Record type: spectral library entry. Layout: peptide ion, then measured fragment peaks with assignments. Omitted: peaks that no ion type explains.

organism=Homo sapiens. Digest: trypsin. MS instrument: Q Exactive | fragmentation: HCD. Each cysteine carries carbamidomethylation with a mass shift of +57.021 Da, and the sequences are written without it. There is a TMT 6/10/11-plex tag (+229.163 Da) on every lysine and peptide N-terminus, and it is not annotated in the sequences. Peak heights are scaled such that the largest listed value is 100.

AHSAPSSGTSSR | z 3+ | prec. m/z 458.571
110.072[17] Imm-H, 219.637[100] b(2)++, 230.170[16] cleaved tag, 254.148[56] b(3)-H2O++,
263.153[24] b(3)++, 298.672[17] b(4)++, 301.208[32] b(1), 438.266[78] b(2),
525.298[31] b(3), 594.283[24] y(6), 663.305[17] y(7)-H2O, 681.314[81] y(7),
778.367[71] y(8)
Estimated confidence: 0.99

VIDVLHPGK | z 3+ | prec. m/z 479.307
110.071[100] Imm-H, 230.169[15] cleaved tag, 235.118[3] HP internal, 265.678[12] y(3)++,
301.242[3] a(1), 329.238[6] b(1), 334.207[2] y(4)++, 376.275[20] y(1),
433.296[25] y(2), 442.322[5] b(2), 530.349[60] y(3), 557.349[56] b(3),
628.422[4] a(4), 649.400[1] y(4)-H2O, 656.417[41] b(4), 741.506[3] a(5),
769.500[22] b(5)
Estimated confidence: 0.99

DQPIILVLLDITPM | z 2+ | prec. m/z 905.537
150.058[3] y(1), 171.112[4] TP-CO internal, 185.163[3] LV-CO internal, 199.107[5] TP internal,
201.122[4] LD-CO internal, 213.159[6] LV internal, 227.175[5] II internal, 229.118[4] LD internal,
230.169[23] cleaved tag, 247.110[100] y(2), 326.243[3] ILV internal, 330.165[5] DIT internal,
342.199[30] LLD internal, 345.196[12] b(1), 348.156[11] y(3), 455.282[32] LLDI internal,
473.254[25] b(2), 655.395[7] a(4), 683.389[52] b(4), 768.480[5] a(5),
796.473[73] b(5), 909.558[73] b(6), 1008.624[37] b(7), 1121.705[19] b(8),
1349.820[13] b(10)
Estimated confidence: 0.99